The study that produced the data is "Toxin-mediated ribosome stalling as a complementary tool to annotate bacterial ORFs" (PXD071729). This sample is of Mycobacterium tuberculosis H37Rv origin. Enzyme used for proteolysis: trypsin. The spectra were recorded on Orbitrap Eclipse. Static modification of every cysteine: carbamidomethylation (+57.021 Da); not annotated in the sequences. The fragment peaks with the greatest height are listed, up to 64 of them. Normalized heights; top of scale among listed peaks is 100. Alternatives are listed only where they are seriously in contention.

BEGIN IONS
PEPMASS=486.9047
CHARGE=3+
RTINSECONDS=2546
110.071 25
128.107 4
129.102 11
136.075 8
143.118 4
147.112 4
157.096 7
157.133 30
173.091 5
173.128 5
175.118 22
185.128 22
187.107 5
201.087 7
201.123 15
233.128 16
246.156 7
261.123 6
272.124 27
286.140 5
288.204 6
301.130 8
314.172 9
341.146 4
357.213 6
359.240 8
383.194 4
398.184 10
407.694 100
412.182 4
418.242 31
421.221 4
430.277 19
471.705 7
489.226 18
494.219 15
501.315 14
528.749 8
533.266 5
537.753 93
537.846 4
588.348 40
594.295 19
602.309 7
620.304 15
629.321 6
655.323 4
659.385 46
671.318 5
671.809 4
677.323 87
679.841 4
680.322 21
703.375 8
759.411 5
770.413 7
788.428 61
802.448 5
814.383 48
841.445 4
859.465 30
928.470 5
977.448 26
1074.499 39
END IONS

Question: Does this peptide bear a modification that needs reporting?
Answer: No, there is none to report.

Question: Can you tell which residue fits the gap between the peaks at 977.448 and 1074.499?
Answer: The distance between the peaks is 97.051, which fits the residue mass of proline (P), 97.053.

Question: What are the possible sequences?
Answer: VGDIPYHGSDAATR (almost certain, 99%)

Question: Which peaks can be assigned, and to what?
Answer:
407.69: y8 2+
537.75: y10 2+
677.32: y7
814.38: y8
1074.50: y10
418.24: y4
272.12: b3
977.45: y9
110.07: immonium H
175.12: y1
680.32: y13 2+
594.30: y11 2+
489.23: y9 2+
233.13: int. PY-CO
620.30: y6
129.10: a2
398.18: int. PYH
528.75: y10-H2O 2+
136.08: immonium Y
301.13: int. YH
157.10: b2
261.12: int. PY
671.32: y13-H2O 2+
173.09: int. AT
286.14: int. GDI
533.27: y5
383.19: int. GDIP
671.81: y13-NH3 2+
Probable co-eluting peptide: LAEASAAIAR [z=2] - b2 185.13, y2 246.16, b3 314.17, y3 359.24, y4 430.28, y5 501.32, y6 588.35, y7 659.39, y8 788.43, y9 859.47